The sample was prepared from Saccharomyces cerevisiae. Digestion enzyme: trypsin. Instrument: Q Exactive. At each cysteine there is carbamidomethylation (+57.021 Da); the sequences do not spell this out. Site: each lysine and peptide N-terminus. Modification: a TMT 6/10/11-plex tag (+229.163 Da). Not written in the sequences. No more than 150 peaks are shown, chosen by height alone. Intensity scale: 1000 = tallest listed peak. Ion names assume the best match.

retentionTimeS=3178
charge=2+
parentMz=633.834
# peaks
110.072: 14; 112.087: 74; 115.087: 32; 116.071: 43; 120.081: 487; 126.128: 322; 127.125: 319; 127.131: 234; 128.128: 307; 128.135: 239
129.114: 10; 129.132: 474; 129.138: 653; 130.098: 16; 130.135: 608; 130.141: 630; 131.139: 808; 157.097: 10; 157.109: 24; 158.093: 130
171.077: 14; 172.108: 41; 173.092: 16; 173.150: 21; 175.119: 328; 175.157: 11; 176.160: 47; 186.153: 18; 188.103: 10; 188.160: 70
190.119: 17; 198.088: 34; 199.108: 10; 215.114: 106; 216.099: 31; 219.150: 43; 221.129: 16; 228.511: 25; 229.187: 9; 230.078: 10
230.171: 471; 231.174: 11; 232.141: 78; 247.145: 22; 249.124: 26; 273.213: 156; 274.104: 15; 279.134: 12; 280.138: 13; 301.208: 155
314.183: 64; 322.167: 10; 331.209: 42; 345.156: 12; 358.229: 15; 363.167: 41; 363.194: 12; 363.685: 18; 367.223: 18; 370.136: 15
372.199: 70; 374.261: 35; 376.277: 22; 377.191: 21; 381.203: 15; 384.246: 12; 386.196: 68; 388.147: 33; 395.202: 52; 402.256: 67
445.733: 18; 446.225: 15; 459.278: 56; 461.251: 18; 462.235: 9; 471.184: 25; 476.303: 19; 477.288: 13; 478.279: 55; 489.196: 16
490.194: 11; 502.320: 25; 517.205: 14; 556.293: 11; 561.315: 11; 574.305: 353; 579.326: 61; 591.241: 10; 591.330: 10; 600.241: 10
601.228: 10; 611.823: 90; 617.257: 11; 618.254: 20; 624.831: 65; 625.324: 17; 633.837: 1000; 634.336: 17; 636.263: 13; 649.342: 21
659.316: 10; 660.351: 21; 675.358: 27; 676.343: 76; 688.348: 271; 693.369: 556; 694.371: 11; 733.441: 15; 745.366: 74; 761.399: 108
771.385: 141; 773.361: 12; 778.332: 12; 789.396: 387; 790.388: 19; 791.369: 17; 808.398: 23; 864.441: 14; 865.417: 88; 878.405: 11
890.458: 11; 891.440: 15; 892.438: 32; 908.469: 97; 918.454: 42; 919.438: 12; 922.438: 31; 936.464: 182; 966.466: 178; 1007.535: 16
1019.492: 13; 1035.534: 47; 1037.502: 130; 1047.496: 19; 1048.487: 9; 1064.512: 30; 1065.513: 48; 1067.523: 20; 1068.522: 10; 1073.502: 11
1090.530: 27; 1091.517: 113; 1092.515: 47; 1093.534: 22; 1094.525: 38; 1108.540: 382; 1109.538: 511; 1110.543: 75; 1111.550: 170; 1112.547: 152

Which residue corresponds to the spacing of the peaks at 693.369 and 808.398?
Between the peaks lies a gap of 115.029, matching aspartate (D), for which the residue mass is 115.027.

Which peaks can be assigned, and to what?
* 175.12 = y(1) +R
* 232.14 = y(2) +G
* 331.21 = y(3) +V
* 478.28 = y(4) +F
* 579.33 = y(5) +T
* 693.37 = y(6) +N
* 808.40 = y(7) +D
* 865.42 = y(8) +G
* 966.47 = y(9) +T
* 301.21 = b(1) +A
* 402.26 = b(2) +T
* 459.28 = b(3) +G
* 574.31 = b(4) +D
* 688.35 = b(5) +N
* 789.40 = b(6) +T
* 936.46 = b(7) +F
* 1035.53 = b(8) +V
* 157.11 = y(1)-H2O
* 158.09 = y(1)-NH3
* 215.11 = y(2)-NH3
* 314.18 = y(3)-NH3
* 461.25 = y(4)-NH3
* 561.32 = y(5)-H2O
* 675.36 = y(6)-H2O
* 676.34 = y(6)-NH3
* 790.39 = y(7)-H2O
* 791.37 = y(7)-NH3
* 384.25 = b(2)-H2O
* 556.29 = b(4)-H2O
* 771.39 = b(6)-H2O
* 918.45 = b(7)-H2O
* 919.44 = b(7)-NH3
* 273.21 = a(1)
* 374.26 = a(2)
* 660.35 = a(5)
* 761.40 = a(6)
* 908.47 = a(7)
* 1007.54 = a(8)
* 624.83 = precursor-H2O++
* 625.32 = precursor-NH3++
* 633.84 = precursor++
* 157.10 = VG internal
* 188.10 = NT-CO internal
* 198.09 = NT-H2O internal
* 216.10 = NT internal
* 219.15 = FV-CO internal
* 221.13 = TF-CO internal
* 230.08 = DN internal
* 247.15 = FV internal
* 249.12 = TF internal
* 274.10 = TGD internal
* 345.16 = NTF-H2O internal
* 363.17 = NTF internal
* 388.15 = TGDN internal
* 462.24 = NTFV internal
* 112.09 = imm(R-NH3)
* 120.08 = imm(F)
* 129.11 = imm(R)
* 230.17 = intact tag
* 126.13 = reporter ion
* 127.13 = reporter ion
* 127.13 = reporter ion
* 128.13 = reporter ion
* 128.14 = reporter ion
* 129.13 = reporter ion
* 129.14 = reporter ion
* 130.14 = reporter ion
* 130.14 = reporter ion
* 131.14 = reporter ion
* 231.17 = intact tag isotope
* 634.34 = precursor++ isotope
* 694.37 = y(6) isotope

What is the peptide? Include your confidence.
* ATGDNTFVGR (0.99)